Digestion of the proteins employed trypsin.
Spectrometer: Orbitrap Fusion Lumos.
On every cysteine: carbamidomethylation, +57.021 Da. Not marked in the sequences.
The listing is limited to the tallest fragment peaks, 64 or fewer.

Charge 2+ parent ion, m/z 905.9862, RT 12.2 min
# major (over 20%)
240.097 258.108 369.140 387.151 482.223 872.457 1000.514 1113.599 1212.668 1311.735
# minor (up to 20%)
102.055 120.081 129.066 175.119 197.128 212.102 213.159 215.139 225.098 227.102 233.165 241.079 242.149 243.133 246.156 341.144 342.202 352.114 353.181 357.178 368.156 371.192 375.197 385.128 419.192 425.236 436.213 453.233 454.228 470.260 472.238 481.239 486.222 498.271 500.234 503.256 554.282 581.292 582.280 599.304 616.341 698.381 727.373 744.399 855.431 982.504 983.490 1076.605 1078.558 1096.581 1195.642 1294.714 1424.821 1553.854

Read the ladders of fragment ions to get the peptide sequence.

Precursor at m/z 905.9862 and 2+, hence neutral mass 1809.958 Da.

y series, C-terminal residue first, counted from water plus a proton (19.018):
y1 175.119: +156.101 = R
y2 246.156: +71.037 = A
y3 375.197: +129.041 = E
y4 503.256: +128.059 = Q
y5 616.341: +113.085 = L/I
y6 744.399: +128.058 = Q
y7 872.457: +128.058 = Q
y8 1000.514: +128.057 = Q
y9 1113.599: +113.085 = L/I
y10 1212.668: +99.069 = V
y11 1311.735: +99.067 = V
y12 1424.821: +113.086 = L/I
y13 1553.854: +129.033 = E
How far from the last y ion to MH+? 257.11 = maybe A + W, or E + Q; order not shown

Starting from a proton (1.007), the b series reads from the N-terminus:
b2 258.108: +257.101 = maybe A + W, or C(+57.02) + P, or E + Q; order not shown
b3 387.151: +129.043 = E
b4 500.234: +113.083 = L/I
b5 599.304: +99.070 = V

These steps get as far as {257.101}ELVVLQQQLQEAR, leaving the gaps open. Mass does not tell L from I, so L stands for either.

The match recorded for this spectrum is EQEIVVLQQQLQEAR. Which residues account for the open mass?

EQ accounts for the 257.101 gap (calc. 257.101).
Calculated mass 1809.958 Da; observed 1809.958 Da.

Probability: 99%
Labelled peaks: a1 = 102.06; y1 = 175.12; int(IV) = 213.16; int(EI-CO) = 215.14; b2-H2O = 240.10; b2-NH3 = 241.08; int(LQ) = 242.15; int(EI) = 243.13; y2 = 246.16; b2 = 258.11; int(EIV) = 342.20; int(QEI-H2O) = 353.18; b3-H2O = 369.14; int(QEI) = 371.19; y3 = 375.20; b3 = 387.15; int(QEIV) = 470.26; a4 = 472.24; b4-H2O = 482.22; b4 = 500.23; y4 = 503.26; b5-H2O = 581.29; b5-NH3 = 582.28; b5 = 599.30; y5 = 616.34; y6-NH3 = 727.37; y6 = 744.40; y7-NH3 = 855.43; y7 = 872.46; y8-H2O = 982.50; y8-NH3 = 983.49; y8 = 1000.51; y9-NH3 = 1096.58; y9 = 1113.60; y10 = 1212.67; y11-NH3 = 1294.71; y11 = 1311.74; y12 = 1424.82; y13 = 1553.85